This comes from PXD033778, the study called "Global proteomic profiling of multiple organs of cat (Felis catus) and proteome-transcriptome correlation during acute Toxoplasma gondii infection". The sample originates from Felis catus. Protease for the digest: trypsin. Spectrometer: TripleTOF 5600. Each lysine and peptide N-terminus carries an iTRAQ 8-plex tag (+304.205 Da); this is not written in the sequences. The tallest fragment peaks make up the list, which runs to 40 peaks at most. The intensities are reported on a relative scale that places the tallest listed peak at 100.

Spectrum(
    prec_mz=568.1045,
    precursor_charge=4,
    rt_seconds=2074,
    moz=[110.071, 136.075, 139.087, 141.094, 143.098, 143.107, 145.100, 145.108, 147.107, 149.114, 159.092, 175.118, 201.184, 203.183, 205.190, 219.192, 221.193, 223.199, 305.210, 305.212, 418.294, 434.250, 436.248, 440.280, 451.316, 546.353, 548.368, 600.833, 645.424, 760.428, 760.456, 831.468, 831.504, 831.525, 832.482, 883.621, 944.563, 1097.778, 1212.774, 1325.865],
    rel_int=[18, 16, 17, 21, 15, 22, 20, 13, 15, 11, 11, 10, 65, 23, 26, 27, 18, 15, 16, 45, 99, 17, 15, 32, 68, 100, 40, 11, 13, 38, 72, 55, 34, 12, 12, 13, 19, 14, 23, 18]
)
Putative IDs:
  LQVDALIDTIKK (90%)
Modifications: only the fixed ones; Theoretical neutral mass: 2268.4185 Da; Bonds covered: 9 of 11; Stretches of unproven order: D8-I10
Peak annotations:
305.21	intact tag
418.29	b1
451.32	y1
546.35	b2
645.42	b3
760.46	b4
831.50	b5
883.62	y2
944.56	b6
1212.77	y5
1325.87	y6